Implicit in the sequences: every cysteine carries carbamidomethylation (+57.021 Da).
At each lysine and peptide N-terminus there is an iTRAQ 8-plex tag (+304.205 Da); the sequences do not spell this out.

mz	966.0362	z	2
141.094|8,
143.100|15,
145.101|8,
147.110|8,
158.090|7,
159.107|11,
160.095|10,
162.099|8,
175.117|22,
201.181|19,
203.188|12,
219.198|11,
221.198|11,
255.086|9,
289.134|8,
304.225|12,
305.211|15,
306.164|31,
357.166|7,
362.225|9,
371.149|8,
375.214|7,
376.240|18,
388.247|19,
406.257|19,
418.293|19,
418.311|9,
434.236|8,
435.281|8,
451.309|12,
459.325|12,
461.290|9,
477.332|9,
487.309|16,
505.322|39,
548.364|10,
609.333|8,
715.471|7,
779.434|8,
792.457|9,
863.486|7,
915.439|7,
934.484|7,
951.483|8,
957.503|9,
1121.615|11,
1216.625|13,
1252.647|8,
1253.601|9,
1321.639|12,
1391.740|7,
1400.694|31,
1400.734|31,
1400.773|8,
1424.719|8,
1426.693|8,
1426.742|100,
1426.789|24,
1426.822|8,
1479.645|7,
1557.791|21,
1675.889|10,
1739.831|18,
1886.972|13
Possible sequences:
1) TVPIAGGPWLITDMR, probability 0.90
Modified residues: only the fixed ones
Chemical formula: C81[13C]7H143N22[15N]O23S
Calculated monoisotopic mass: 1930.0653 Da
Error: -3.9 ppm
Matched intensity: 33%
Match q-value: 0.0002
From protein: Suppressor of fused homolog (Sufu, Q9Z0P7)
Protein positions: 225-239
Neutral mass: 1930.058 Da
Order taken from the database: P3-I4, A5-P8, W9-D13
Marked peaks: 1426.742 y13, 505.322 b2, 306.164 y2, 175.117 y1, 406.257 b1, 487.309 b2-H2O, 305.211 whole tag, 1216.625 y11, 477.332 a2, 289.134 y2-NH3, 934.484 y7, 158.090 y1-NH3, 715.471 b4

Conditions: In terms of species, the sample is from Mus musculus. Sample details: material: cultured fibroblast cells; time: 24 h treatment; medium: DMEM with 10% fetal bovine serum; mixed in run: normal NIH-3T3 and Ras-transformed NIH-3T3 cells treated with vehicle (DMSO), geldanamycin, PU-H71 or pochoxime A. Protein digestion was performed with trypsin. MS/MS acquired on TripleTOF 5600.